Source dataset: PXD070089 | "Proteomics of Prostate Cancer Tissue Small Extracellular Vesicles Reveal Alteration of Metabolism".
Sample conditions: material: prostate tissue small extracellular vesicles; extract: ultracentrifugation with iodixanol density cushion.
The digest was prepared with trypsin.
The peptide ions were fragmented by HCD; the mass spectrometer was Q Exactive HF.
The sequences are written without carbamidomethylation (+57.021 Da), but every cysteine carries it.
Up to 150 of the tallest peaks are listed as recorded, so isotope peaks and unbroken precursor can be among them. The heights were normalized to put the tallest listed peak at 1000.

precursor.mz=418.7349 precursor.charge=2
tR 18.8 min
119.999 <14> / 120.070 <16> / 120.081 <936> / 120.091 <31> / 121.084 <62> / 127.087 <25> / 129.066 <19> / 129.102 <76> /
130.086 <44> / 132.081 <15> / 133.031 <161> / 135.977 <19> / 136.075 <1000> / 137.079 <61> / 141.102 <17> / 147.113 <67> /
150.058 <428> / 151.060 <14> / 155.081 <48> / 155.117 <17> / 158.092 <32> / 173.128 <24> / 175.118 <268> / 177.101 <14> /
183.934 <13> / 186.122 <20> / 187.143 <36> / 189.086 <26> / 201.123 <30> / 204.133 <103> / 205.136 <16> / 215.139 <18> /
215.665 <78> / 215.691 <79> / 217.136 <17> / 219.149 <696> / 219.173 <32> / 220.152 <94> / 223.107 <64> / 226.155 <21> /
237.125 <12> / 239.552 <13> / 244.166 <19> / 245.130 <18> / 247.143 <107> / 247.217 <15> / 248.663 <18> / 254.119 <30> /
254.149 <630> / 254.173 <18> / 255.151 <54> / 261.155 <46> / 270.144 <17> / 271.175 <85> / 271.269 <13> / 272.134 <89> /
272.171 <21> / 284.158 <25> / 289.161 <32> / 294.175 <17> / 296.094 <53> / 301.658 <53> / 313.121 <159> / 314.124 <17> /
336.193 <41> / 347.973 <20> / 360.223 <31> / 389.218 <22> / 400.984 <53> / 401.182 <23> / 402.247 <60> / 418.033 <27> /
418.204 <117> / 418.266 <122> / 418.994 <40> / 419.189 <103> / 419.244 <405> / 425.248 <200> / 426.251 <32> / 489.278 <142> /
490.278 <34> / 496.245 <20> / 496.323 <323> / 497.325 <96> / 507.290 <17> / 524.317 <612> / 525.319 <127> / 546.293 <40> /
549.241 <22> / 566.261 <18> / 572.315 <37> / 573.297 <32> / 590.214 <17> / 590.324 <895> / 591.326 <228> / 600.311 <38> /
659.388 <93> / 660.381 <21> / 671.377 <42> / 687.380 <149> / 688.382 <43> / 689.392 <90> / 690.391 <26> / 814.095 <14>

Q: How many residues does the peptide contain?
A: It has 7 residues.

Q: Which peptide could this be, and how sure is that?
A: FVTSINR
Estimated confidence: almost certain
Also possible: -

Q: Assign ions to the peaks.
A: {"175.12": "y1", "289.16": "y2", "402.25": "y3", "489.28": "y4", "590.32": "y5", "689.39": "y6", "247.14": "b2", "158.09": "y1-NH3", "272.13": "y2-NH3", "572.32": "y5-H2O", "573.30": "y5-NH3", "671.38": "y6-H2O", "336.19": "y6-H2O++", "219.15": "a2", "120.08": "imm. F", "121.08": "imm. F 13C", "220.15": "a2 13C", "490.28": "y4 13C", "591.33": "y5 13C", "690.39": "y6 13C"}

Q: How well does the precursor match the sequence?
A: m/z calculated: 418.7349. Resulting error: +0.1 ppm.

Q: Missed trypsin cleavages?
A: No site was missed.